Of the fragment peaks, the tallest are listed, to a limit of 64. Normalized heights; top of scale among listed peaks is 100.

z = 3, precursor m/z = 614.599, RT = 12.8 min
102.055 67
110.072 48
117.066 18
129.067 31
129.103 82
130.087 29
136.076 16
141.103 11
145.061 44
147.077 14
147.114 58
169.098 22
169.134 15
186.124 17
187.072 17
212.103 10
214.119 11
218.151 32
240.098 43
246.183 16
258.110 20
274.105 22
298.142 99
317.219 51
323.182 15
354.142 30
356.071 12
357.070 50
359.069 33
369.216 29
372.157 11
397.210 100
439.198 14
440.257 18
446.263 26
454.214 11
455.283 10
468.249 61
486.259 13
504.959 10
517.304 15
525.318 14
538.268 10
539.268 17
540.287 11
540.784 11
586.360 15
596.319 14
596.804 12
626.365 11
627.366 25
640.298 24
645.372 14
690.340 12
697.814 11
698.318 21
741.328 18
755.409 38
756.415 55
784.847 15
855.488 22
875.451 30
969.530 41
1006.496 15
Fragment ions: 147.11 is y1 +K; 246.18 is y2 +V; 690.34 is y6; 875.45 is y8 +GK; 1006.50 is y9 +M; 539.27 is y10^2 +A; 640.30 is y12^2 +SD; 697.81 is y13^2 +N[+0.9840]; 741.33 is y14^2 +S; 784.85 is y15^2 +S; 145.06 is b2 +SG; 274.11 is b3 +E; 129.10 is y1-H2O; 130.09 is y1-NH3; 117.07 is a2; 102.06 is imm(E)
Plausible peptides:
#1 SGESSN[+0.9840]SDAMGKDDDVVK	almost certain, 99%
Molecular formula: C71H116N20O35S | Backbone bonds with an ion: 11 of 17 | Organism: Saccharomyces cerevisiae

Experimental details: The analysed material came from Saccharomyces cerevisiae. The study screens AMPylated (and phosphorylated) proteins in yeast mitochondria from wild-type cells and cells lacking the SelO-family AMPylase Fmp40. Percoll-purified mitochondria from both strains were analysed label-free, alongside Trx3-myc pull-downs from both backgrounds. A role for Atp16 serine 29 modification in ATP synthase coupling was then tested with point mutants. The sample: material: mitochondria; genotype: fmp40 deletion; method: Orbitrap Exploris 480, DDA positive mode. Enzyme: trypsin. Fragmentation mode: HCD.